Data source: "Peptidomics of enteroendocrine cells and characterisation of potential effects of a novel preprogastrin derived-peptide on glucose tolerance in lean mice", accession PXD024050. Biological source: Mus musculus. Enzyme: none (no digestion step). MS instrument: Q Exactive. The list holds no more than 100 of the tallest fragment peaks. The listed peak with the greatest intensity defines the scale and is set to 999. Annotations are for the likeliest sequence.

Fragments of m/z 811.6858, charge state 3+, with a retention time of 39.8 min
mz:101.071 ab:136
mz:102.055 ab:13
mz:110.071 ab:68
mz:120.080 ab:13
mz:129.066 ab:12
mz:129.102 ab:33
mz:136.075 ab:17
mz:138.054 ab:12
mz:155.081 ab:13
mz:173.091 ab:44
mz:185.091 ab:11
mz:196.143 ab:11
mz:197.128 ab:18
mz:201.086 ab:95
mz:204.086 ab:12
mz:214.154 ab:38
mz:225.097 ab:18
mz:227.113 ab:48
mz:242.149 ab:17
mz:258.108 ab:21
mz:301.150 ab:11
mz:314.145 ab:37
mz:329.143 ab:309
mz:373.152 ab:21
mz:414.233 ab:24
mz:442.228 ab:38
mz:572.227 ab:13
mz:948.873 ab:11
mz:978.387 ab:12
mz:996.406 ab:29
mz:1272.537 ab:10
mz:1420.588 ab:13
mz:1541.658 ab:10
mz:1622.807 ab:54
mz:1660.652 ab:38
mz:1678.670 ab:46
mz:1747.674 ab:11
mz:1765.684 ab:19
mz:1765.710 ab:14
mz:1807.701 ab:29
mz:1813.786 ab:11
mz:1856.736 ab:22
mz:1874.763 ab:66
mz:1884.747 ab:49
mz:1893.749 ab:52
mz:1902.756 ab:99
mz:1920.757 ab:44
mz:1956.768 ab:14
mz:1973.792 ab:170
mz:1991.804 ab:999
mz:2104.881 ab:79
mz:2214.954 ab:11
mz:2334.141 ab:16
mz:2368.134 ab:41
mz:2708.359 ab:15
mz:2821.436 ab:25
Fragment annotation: 101.071 = Q immonium | 102.055 = E immonium | 110.071 = H immonium | 120.080 = F immonium | 173.091 = a2 | 185.091 = internal PS | 201.086 = b2 | 214.154 = internal QI-CO | 225.097 = internal SH | 227.113 = y2 | 242.149 = internal QI | 258.108 = internal EQ | 301.150 = a3 | 314.145 = y3 | 329.143 = b3 | 414.233 = a4 | 442.228 = b4 | 572.227 = y5 | 996.406 = y17²⁺ | 1272.537 = y11 | 1660.652 = y14 | 1991.804 = y17 | 2104.881 = y18
Best match: AEQIPSFNNC[+57.0215]GTREQEEESHA 90%
PTMs: carbamidomethylation on C10; Monoisotopic mass: 2432.0299 Da; Share of listed intensity explained: 68%; Bonds covered: 8 of 20; Source protein: G/T mismatch-specific thymine DNA glycosylase (Tdg, P56581); Taxon: Mus musculus; Measured neutral mass: 2432.036 Da